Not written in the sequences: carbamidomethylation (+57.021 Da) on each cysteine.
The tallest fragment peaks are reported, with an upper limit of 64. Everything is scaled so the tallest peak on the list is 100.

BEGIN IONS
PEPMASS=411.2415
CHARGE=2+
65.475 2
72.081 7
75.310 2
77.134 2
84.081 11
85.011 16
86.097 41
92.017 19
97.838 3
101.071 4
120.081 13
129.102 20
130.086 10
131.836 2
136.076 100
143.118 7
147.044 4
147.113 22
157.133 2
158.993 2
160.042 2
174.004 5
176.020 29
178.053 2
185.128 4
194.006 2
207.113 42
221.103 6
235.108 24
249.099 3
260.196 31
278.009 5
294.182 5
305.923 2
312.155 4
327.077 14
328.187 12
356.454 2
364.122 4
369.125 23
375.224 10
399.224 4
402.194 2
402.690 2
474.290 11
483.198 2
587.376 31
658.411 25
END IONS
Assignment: YALVDLK
Conf.: 0.99
Elemental formula: C39H64N8O11; Precursor error: -1.2 ppm; Explained intensity: 68%; Bonds covered: 6 of 6; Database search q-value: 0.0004; Residues the ladder does not order: none
Peak assignments:
147.11	y1
260.20	y2
375.22	y3
474.29	y4
587.38	y5
658.41	y6
235.11	b2
129.10	y1-H2O
130.09	y1-NH3
207.11	a2
157.13	int(AL-CO)
185.13	int(AL)
328.19	int(LVD)
399.22	int(ALVD)
72.08	immonium V
84.08	immonium K-NH3
86.10	immonium L/I
136.08	immonium Y

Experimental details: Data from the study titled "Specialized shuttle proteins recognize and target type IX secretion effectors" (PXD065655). organism=Flavobacterium johnsoniae. The protease used was trypsin. The measurements were made on Q Exactive Plus. These are deconvoluted peaks, so an ion of higher charge, the precursor included, can appear at its 1+ m/z.